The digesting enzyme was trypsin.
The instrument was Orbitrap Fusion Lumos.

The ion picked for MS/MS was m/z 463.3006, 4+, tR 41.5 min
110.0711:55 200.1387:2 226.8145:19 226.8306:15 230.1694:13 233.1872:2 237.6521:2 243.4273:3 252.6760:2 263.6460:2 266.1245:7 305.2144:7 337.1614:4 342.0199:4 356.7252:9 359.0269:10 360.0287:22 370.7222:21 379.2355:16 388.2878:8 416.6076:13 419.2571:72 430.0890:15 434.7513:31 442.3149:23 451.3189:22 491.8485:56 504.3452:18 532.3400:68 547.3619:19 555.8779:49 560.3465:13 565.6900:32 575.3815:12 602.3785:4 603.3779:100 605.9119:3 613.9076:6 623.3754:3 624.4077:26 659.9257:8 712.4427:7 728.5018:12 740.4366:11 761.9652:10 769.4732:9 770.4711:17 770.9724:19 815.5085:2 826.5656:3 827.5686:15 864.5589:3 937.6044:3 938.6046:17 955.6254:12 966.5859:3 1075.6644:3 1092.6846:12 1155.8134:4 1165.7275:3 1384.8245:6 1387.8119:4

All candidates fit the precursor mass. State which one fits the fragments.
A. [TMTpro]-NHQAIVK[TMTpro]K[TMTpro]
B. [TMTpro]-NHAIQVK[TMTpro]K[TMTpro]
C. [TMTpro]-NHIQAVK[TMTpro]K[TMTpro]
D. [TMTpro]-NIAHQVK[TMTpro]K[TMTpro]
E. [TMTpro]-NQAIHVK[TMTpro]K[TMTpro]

Result: D, [TMTpro]-NIAHQVK[TMTpro]K[TMTpro].

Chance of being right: 99%
Peak assignments:
451.3189,y_1
442.3149,y_2++
491.8485,y_3++
555.8779,y_4++
624.4077,y_5++
416.6076,y_5+++
659.9257,y_6++
419.2571,b_1
532.3400,b_2
603.3779,b_3
740.4366,b_4
370.7222,b_4++
434.7513,b_5++
547.3619,y_4-NH3++
504.3452,a_2
575.3815,a_3
712.4427,a_4
266.1245,internal-HQ
337.1614,internal-AHQ
110.0711,H immonium
305.2144,intact tag